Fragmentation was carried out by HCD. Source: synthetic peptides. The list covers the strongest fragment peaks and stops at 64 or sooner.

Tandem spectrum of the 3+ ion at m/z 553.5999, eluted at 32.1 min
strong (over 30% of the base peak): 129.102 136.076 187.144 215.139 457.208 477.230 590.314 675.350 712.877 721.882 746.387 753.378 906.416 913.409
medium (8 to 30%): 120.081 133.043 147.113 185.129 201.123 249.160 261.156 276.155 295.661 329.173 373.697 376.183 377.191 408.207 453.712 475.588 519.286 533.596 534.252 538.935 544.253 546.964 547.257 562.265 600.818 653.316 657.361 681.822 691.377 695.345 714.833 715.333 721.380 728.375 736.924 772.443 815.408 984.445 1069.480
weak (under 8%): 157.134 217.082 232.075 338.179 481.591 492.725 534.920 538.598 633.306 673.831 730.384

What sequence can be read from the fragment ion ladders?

Precursor at m/z 553.5999 and 3+, hence neutral mass 1657.778 Da.

From a start of water plus a proton (19.018), the y ions read from the C-terminal end:
y1 147.113: +128.095 = K
y2 261.156: +114.043 = N
y3 376.183: +115.027 = D
y4 477.230: +101.047 = T
y5 590.314: +113.084 = L/I
y6 753.378: +163.064 = Y
y7 913.409: +160.031 = C(+57.02)
y8 984.445: +71.036 = A
Final y -> MH+: 674.34 = a gap, left open

The b series is read from the N-terminus and starts from a proton (1.007):
b? 562.265: +561.258 = a gap, left open
b? 675.350: +113.085 = L/I
b? 746.387: +71.037 = A
b? 906.416: +160.029 = C(+57.02)
b? 1069.480: +163.064 = Y

The steps fix <561.258>LAC[+57.0215]YLTDNK, where a mass stands for residues that they leave open. Read L as L or I.

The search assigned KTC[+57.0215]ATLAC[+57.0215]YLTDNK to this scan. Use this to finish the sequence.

KTC[+57.0215]AT weighs 561.258, for the gap of 561.258.
Total: 1657.780 Da calculated, 1657.778 Da from the precursor.

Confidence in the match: 99%
Peak labels:
* 129.102 = y1-H2O
* 133.043 = imm C(cam)
* 136.076 = imm Y
* 147.113 = y1
* 157.134 = internal LA-CO
* 185.129 = internal LA
* 187.144 = internal TL-CO
* 215.139 = internal TL
* 217.082 = internal TD
* 232.075 = internal C[+57.0215]A
* 261.156 = y2
* 295.661 = y5++
* 329.173 = b6-H2O++
* 338.179 = b6++
* 373.697 = b7++
* 376.183 = y3
* 377.191 = y6++
* 453.712 = b8++
* 457.208 = y7++
* 477.230 = y4
* 492.725 = y8++
* 544.253 = b5-H2O
* 562.265 = b5
* 590.314 = y5
* 633.306 = b11-H2O++
* 675.350 = b6
* 728.375 = b7-H2O
* 746.387 = b7
* 753.378 = y6
* 906.416 = b8
* 913.409 = y7
* 984.445 = y8
* 1069.480 = b9